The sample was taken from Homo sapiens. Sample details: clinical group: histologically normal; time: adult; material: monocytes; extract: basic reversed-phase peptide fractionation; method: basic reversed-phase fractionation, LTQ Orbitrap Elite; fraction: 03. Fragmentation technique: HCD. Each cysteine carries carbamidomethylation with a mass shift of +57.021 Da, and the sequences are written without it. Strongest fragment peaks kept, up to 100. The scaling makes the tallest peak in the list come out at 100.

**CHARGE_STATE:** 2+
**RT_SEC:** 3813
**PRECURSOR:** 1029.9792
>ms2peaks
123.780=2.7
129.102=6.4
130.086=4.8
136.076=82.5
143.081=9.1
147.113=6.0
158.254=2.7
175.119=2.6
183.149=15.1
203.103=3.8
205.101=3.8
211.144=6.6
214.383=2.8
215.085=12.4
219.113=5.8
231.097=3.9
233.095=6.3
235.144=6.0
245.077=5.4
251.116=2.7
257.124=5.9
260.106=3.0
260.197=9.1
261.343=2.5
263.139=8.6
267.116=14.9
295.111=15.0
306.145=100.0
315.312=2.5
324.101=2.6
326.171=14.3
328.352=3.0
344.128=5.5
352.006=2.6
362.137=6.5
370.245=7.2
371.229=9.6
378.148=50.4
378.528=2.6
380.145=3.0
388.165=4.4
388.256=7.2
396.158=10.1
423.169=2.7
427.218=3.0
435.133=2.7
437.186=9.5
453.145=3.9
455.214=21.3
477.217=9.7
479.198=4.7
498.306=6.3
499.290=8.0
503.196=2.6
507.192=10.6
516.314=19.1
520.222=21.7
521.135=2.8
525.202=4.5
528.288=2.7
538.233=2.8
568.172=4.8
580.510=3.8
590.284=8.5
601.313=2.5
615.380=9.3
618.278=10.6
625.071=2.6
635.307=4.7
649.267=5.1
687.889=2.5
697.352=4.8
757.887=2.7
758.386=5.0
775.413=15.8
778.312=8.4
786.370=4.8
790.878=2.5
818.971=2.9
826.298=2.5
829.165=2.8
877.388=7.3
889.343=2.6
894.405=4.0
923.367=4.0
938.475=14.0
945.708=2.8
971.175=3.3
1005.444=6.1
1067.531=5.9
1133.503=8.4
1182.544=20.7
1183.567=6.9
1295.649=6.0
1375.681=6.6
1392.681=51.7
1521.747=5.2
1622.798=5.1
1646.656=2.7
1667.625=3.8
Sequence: (+43.01)-VYMTEPIDEYCVQQLK (prob. 99%)
PTMs: carbamylation on the N-terminus; Calculated monoisotopic mass: 2057.9438 Da; Error: +0.0 ppm; Explained intensity: 76%; Bond coverage: 13 of 15
Identified fragments: y1-H2O (129.102) | y1-NH3 (130.086) | imm. Y (136.076) | b1 (143.081) | y1 (147.113) | int PI-CO (183.149) | int TE-CO (203.103) | int MT-CO (205.101) | int PI (211.144) | int MT-H2O (215.085) | int TE (231.097) | int MT (233.095) | int DE (245.077) | int QQ (257.124) | int CV (260.106) | y2 (260.197) | int YM-CO (267.116) | int YM (295.111) | b2 (306.145) | int YC (324.101) | int PID (326.171) | int MTE-H2O (344.128) | int MTE (362.137) | y3-H2O (370.245) | y3-NH3 (371.229) | int YMT-H2O (378.148) | int CVQ (388.165) | y3 (388.256) | int YMT (396.158) | int YCV (423.169) | int EYC-H2O (435.133) | b3 (437.186) | int EYC (453.145) | int EPID (455.214) | y4-H2O (498.306) | y4-NH3 (499.290) | y4 (516.314) | b4-H2O (520.222) | int YMTE (525.202) | b4 (538.233) | int DEYC (568.172) | y5 (615.380) | int PIDEY (618.278) | b5-H2O (649.267) | y6-NH3 (758.386) | y6 (775.413) | int PIDEYC (778.312) | y7 (938.475) | y9 (1182.544) | y11 (1392.681)